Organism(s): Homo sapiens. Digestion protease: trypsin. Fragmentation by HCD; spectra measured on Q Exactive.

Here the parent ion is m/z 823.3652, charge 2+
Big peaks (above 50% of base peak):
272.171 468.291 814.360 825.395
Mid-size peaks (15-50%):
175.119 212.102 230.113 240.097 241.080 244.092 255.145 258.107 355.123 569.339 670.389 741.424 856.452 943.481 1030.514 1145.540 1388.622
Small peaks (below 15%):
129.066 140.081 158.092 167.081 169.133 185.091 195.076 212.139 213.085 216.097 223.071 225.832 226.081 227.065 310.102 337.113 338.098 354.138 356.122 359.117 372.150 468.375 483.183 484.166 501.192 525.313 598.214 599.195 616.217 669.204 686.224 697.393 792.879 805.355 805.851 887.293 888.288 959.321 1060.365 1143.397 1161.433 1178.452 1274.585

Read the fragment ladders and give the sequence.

The precursor has m/z 823.3652 and charge 2+, which gives a neutral mass of 1644.716 Da.

y ladder as read from the C-terminus, with water plus a proton (19.018) as the base:
y1 175.119: +156.101 = R
y2 272.171: +97.052 = P
y4 468.291: +196.120 = possibly P + V (order not shown)
y5 569.339: +101.048 = T
y6 670.389: +101.050 = T
y7 741.424: +71.035 = A
y8 856.452: +115.028 = D
y9 943.481: +87.029 = S
y10 1030.514: +87.033 = S
y11 1145.540: +115.026 = D
y12 1274.585: +129.045 = E
y13 1388.622: +114.037 = N
What remains between the final y ion and the whole peptide (MH+)? 257.10 = possibly A + W, or C(+57.02) + P, or E + Q (order not shown)

Here is the b series, read from the N-terminus and starting from a proton (1.007):
b2 258.107: +257.100 = possibly A + W, or C(+57.02) + P, or E + Q (order not shown)
b3 372.150: +114.043 = N
b4 501.192: +129.042 = E
b5 616.217: +115.025 = D
b? 1178.452: +562.235 = a gap, not read here

Combined: {257.100}NEDSSDATT{196.120}PR. These steps give only the mass of each gap.

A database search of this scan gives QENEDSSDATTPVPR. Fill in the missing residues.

The gap of 257.100 is QE, calculated 257.101.
The gap of 196.120 is PV, calculated 196.121.
Its calculated mass is 1644.723 Da, and the precursor gives 1644.716.

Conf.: 0.99
Peaks accounted for:
m/z 158.092: y1-NH3
m/z 175.119: y1
m/z 216.097: EN-CO internal
m/z 226.081: EN-H2O internal
m/z 230.113: a2
m/z 240.097: b2-H2O
m/z 241.080: b2-NH3
m/z 244.092: EN internal
m/z 255.145: y2-NH3
m/z 258.107: b2
m/z 272.171: y2
m/z 354.138: b3-H2O
m/z 355.123: b3-NH3
m/z 359.117: NED internal
m/z 372.150: b3
m/z 468.291: y4
m/z 483.183: b4-H2O
m/z 484.166: b4-NH3
m/z 501.192: b4
m/z 569.339: y5
m/z 598.214: b5-H2O
m/z 599.195: b5-NH3
m/z 616.217: b5
m/z 670.389: y6
m/z 686.224: b6-NH3
m/z 741.424: y7
m/z 814.360: precursor-H2O²⁺
m/z 856.452: y8
m/z 887.293: b8-H2O
m/z 888.288: b8-NH3
m/z 943.481: y9
m/z 959.321: b9-NH3
m/z 1030.514: y10
m/z 1060.365: b10-NH3
m/z 1145.540: y11
m/z 1178.452: b11
m/z 1274.585: y12
m/z 1388.622: y13